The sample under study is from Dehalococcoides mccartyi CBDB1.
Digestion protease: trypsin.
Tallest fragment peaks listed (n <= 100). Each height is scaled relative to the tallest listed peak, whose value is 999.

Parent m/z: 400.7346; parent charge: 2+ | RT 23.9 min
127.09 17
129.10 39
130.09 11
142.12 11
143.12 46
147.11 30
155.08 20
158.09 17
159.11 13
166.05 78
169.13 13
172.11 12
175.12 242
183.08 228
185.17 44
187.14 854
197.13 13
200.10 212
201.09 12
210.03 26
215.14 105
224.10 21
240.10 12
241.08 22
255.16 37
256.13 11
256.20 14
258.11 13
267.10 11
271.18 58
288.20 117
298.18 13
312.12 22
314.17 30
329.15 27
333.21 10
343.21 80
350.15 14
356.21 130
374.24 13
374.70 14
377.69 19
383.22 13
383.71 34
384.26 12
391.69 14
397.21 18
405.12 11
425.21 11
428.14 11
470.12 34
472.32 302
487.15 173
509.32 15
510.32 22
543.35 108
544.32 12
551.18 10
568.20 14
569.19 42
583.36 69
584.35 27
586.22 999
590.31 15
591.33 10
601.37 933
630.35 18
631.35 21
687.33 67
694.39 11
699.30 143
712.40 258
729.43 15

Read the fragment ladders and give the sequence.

Precursor: m/z 400.7346; charge: 2+; neutral mass: 799.455 Da.

y series, read from the C-terminus, starting from water plus a proton (19.018):
y1 175.12: +156.10 = R
y2 288.20: +113.08 = L/I
y4 472.32: +184.12 = a gap consistent with A + L/I
y5 601.37: +129.05 = E
y6 729.43: +128.06 = Q
Step from the final y ion to the whole peptide (MH+): 71.03 = A

b series read N-terminus first; origin at a proton (1.007):
b2 200.10: +199.09 = a gap consistent with A + Q
b3 329.15: +129.05 = E

Sequence with mass gaps: AQE{184.12}LR. Each L may be isoleucine.

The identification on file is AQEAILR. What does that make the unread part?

- AI: calculated 184.121, observed 184.12
Its calculated mass is 799.455 Da, and the precursor gives 799.455.

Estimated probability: 0.99
Explained peaks: 175.12 -> y1, 288.20 -> y2, 472.32 -> y4, 601.37 -> y5, 729.43 -> y6, 200.10 -> b2, 329.15 -> b3, 158.09 -> y1-NH3, 271.18 -> y2-NH3, 384.26 -> y3-NH3, 583.36 -> y5-H2O, 712.40 -> y6-NH3, 356.21 -> y6-H2O++, 183.08 -> b2-NH3, 312.12 -> b3-NH3, 172.11 -> a2, 201.09 -> int EA, 240.10 -> int QE-H2O, 258.11 -> int QE, 314.17 -> int EAI